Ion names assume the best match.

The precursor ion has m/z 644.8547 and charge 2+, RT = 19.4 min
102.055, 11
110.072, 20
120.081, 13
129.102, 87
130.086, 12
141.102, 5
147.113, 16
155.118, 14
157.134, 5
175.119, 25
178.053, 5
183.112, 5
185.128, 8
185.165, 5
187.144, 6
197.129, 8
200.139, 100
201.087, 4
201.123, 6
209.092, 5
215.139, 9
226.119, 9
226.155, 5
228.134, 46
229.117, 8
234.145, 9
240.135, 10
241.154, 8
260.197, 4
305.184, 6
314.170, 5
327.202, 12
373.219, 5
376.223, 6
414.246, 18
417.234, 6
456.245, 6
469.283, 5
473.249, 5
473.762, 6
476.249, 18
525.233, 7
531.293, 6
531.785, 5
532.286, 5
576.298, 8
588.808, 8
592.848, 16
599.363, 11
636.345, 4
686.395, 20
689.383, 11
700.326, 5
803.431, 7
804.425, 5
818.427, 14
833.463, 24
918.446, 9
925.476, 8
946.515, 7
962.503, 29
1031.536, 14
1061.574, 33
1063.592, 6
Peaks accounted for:
102.055,imm(E)
120.081,imm(F)
175.119,y1
200.139,a2
201.123,VE-CO internal
226.155,KP internal
228.134,b2
229.117,VE internal
240.135,PAA internal
327.202,b3
414.246,y4
417.234,y8 2+
456.245,b4
531.293,y10 2+
599.363,y6
636.345,p-NH3 2+
686.395,y7
833.463,y8
962.503,y9
1061.574,y10
Matches:
1. [+57.0215]-GIVEFSGKPAAR - 60%

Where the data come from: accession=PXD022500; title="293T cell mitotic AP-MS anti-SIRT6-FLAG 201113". The sample under study is from Homo sapiens. The sample: strain: HEK293T; material: cells; treatment: paclitaxel (mitotic arrest); time: mitosis; medium: DMEM with 10% fetal bovine serum; extract: anti-FLAG immunoprecipitation, in-gel digest. The proteins were cleaved with trypsin. Measured on Q Exactive HF (HCD).